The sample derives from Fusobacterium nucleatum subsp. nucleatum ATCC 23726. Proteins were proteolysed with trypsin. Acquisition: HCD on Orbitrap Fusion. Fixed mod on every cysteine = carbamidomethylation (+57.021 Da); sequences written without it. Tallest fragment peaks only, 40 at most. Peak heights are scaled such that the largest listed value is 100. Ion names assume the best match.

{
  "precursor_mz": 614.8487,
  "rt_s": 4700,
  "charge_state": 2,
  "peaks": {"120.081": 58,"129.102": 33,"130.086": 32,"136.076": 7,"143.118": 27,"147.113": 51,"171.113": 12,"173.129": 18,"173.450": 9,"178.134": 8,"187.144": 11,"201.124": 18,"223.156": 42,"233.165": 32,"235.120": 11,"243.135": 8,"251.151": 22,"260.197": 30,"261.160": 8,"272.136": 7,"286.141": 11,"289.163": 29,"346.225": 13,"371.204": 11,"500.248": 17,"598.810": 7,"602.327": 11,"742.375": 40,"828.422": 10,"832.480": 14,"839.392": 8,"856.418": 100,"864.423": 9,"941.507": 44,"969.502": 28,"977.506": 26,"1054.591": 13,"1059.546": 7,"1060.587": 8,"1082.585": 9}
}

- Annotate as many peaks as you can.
  856.418 [b(7)], 147.113 [y(1)], 941.507 [a(8)], 742.375 [b(6)], 129.102 [y(1)-H2O], 130.086 [y(1)-NH3], 260.197 [y(2)], 969.502 [b(8)], 500.248 [b(4)], 1054.591 [a(9)], 371.204 [b(3)], 828.422 [a(7)], 1082.585 [b(9)], 839.392 [b(7)-NH3]

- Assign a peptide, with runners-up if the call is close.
  1. RVDELENILK | confident